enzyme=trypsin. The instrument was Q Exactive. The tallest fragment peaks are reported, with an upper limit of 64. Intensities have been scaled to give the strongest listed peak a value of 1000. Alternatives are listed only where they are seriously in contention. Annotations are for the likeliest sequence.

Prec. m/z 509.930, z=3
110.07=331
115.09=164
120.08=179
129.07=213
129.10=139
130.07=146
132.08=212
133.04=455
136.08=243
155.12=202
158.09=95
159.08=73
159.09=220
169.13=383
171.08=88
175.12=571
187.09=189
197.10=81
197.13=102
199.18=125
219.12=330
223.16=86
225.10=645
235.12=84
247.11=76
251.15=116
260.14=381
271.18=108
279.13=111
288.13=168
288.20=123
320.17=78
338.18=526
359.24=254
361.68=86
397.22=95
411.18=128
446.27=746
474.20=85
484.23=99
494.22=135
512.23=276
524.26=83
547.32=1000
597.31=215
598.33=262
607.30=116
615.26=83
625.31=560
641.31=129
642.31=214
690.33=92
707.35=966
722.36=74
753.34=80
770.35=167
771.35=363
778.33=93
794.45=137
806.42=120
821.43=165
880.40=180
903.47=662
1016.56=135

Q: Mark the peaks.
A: 175.12 y1 | 288.20 y2 | 359.24 y3 | 446.27 y4 | 547.32 y5 | 707.35 y6 | 806.42 y7 | 903.47 y8 | 1016.56 y9 | 288.13 b2 | 512.23 b4 | 625.31 b5 | 722.36 b6 | 361.68 b6^2 | 821.43 b7 | 158.09 y1-NH3 | 271.18 y2-NH3 | 690.33 y6-NH3 | 494.22 b4-H2O | 607.30 b5-H2O | 260.14 a2 | 484.23 a4 | 597.31 a5 | 159.08 internal SA | 169.13 internal PV-CO | 197.10 internal SH-CO | 197.13 internal PV | 223.16 internal HL-CO | 225.10 internal SH | 251.15 internal HL | 320.17 internal SHL-H2O | 338.18 internal SHL | 411.18 internal WSH | 524.26 internal WSHL | 110.07 imm(H) | 133.04 imm(C(cam)) | 159.09 imm(W)

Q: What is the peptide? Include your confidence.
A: TWSHLPVC[Carbamidomethyl]TSALR
Estimated confidence: almost certain, 99%
Runners-up: -

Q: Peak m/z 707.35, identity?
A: m/z 707.35 is y6: the last 6 residues (CTSALR), charge 1+.

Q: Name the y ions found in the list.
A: y1, y2, y3, y4, y5, y6, y7, y8 and y9.